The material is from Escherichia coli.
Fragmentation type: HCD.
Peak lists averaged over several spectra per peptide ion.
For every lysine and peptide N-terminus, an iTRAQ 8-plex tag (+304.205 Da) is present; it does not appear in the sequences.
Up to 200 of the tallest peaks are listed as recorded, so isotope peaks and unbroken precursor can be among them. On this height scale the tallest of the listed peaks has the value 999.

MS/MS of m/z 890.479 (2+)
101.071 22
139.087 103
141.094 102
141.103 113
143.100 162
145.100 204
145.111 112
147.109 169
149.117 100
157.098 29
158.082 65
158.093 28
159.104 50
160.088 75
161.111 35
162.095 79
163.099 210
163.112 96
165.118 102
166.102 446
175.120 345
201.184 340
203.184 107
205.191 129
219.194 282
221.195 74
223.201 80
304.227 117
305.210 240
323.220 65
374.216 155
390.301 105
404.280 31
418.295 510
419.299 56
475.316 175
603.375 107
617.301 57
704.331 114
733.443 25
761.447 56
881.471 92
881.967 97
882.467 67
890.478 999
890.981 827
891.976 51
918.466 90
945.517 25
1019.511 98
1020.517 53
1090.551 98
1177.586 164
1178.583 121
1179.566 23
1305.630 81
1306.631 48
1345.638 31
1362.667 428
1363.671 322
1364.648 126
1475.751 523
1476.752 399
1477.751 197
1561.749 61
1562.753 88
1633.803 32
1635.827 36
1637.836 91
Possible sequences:
- LGQSATTLSGGEAQR, firm, 99%
Modified residues: only the fixed ones; Calculated mass: 1778.9429 Da; Share of listed intensity explained: 53%; Bond coverage: 10 of 14; Protein: UvrABC system protein A (uvrA, P0A698); Residues: 823-837; Taxon: Escherichia coli; Residues the ladder does not order: T7-L8, G10-E12, A13-Q14
Fragment assignments:
| m/z | ion |
|---|---|
| 101.071 | Q immonium |
| 158.093 | y1-NH3 |
| 175.120 | y1 |
| 305.210 | cleaved tag |
| 374.216 | y3 |
| 390.301 | a1 |
| 418.295 | b1 |
| 419.299 | b1 isotope |
| 475.316 | b2 |
| 603.375 | b3 |
| 617.301 | y6 |
| 704.331 | y7 |
| 733.443 | a5 |
| 761.447 | b5 |
| 881.471 | parent-H2O^2 |
| 881.967 | parent-H2O^2 isotope |
| 882.467 | parent-H2O^2 2nd isotope |
| 890.478 | parent^2 |
| 890.981 | parent^2 isotope |
| 918.466 | y9 |
| 945.517 | b7-H2O |
| 1019.511 | y10 |
| 1020.517 | y10 isotope |
| 1090.551 | y11 |
| 1177.586 | y12 |
| 1178.583 | y12 isotope |
| 1179.566 | y12 2nd isotope |
| 1305.630 | y13 |
| 1306.631 | y13 isotope |
| 1345.638 | y14-NH3 |
| 1362.667 | y14 |
| 1363.671 | y14 isotope |